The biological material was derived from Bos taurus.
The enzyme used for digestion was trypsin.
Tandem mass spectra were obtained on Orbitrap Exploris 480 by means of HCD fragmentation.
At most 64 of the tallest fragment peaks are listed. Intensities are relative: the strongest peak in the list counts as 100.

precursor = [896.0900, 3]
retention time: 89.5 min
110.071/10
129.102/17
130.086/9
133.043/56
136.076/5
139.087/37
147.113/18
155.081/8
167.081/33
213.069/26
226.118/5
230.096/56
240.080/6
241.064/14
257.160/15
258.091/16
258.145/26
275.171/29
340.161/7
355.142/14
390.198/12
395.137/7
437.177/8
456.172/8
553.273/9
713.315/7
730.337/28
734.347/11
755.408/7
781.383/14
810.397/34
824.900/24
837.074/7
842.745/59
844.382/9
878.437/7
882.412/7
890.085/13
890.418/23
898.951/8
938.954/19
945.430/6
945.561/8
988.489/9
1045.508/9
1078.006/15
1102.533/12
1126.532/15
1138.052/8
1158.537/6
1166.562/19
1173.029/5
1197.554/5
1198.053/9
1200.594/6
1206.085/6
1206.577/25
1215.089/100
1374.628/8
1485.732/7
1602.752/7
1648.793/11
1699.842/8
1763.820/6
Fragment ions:
m/z 147.113: y1 +K
m/z 275.171: y2 +Q
m/z 390.198: y3 +D
m/z 730.337: y6 +PNE
m/z 844.382: y7 +N
m/z 945.430: y8 +T
m/z 1200.594: y10 +RV
m/z 1485.732: y13 +GLD
m/z 1648.793: y14 +Y
m/z 824.900: y14 2+
m/z 1763.820: y15 +D
m/z 882.412: y15 2+
m/z 938.954: y16 2+ +L
m/z 988.489: y17 2+ +V
m/z 1045.508: y18 2+ +N
m/z 1102.533: y19 2+ +N
m/z 1138.052: y20 2+ +A
m/z 1166.562: y21 2+ +G
m/z 1215.089: y22 2+ +P
m/z 810.397: y22 3+
m/z 842.745: y23 3+ +P
m/z 258.091: b2 +C(+57.02)P
m/z 355.142: b3 +P
m/z 129.102: y1-H2O
m/z 130.086: y1-NH3
m/z 257.160: y2-H2O
m/z 258.145: y2-NH3
m/z 713.315: y6-NH3
m/z 1206.085: y22-H2O 2+
m/z 1206.577: y22-NH3 2+
m/z 240.080: b2-H2O
m/z 133.043: a1
m/z 230.096: a2
m/z 890.085: p-H2O 3+
m/z 890.418: p-NH3 3+
m/z 155.081: int(PG)
m/z 226.118: int(PGA)
m/z 340.161: int(PGAN)
m/z 456.172: int(PNED)
m/z 553.273: int(PGANNV)
m/z 136.076: imm. Y
Proposed sequence: C(+57.02)PPGANNVLDYGLDRVTNPNEDQK
Conf.: 0.99
Molecular formula: C112H176N34O41S
Monoisotopic mass: 2685.2453 Da
Error: +1.1 ppm
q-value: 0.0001
From protein: Regulator of G-protein signaling 9 (RGS9, O46469)
Position in protein: 193-216
Species: Bos taurus
Observed mass: 2685.248 Da
Order not fixed by the main ion series: G12-D14, R15-V16, P19-E21